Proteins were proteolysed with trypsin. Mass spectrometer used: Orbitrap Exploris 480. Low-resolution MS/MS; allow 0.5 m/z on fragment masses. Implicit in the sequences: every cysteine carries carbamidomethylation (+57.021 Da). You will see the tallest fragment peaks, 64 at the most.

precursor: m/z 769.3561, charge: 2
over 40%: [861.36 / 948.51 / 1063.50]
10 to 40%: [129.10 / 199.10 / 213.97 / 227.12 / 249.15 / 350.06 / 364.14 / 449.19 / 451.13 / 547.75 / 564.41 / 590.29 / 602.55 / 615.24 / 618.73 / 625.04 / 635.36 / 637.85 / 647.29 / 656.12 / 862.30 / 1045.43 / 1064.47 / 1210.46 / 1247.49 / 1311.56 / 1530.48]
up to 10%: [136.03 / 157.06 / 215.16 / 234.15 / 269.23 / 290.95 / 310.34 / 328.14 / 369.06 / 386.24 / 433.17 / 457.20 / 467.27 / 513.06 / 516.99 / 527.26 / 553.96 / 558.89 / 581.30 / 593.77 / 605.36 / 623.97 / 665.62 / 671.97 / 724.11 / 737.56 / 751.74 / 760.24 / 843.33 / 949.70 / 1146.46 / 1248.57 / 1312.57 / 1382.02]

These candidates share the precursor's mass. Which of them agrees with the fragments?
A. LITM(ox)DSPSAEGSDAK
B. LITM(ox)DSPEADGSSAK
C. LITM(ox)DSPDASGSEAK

Choice B (LITM(ox)DSPEADGSSAK). The b and y ion matches total 10 for A, 14 for B and 10 for C.

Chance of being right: 0.99
Assignments:
- 129.10: y1-H2O
- 199.10: a2
- 227.12: b2
- 310.34: b3-H2O
- 328.14: b3
- 449.19: y5
- 457.20: b4-H2O
- 564.41: y6
- 590.29: b5
- 635.36: y7
- 647.29: y13-H2O++
- 760.24: precursor-H2O++
- 843.33: y9-H2O
- 861.36: y9
- 862.30: y9 13C
- 948.51: y10
- 949.70: y10 13C
- 1045.43: y11-H2O
- 1063.50: y11
- 1064.47: y11 13C
- 1146.46: b11
- 1210.46: y12
- 1311.56: y13
- 1312.57: y13 13C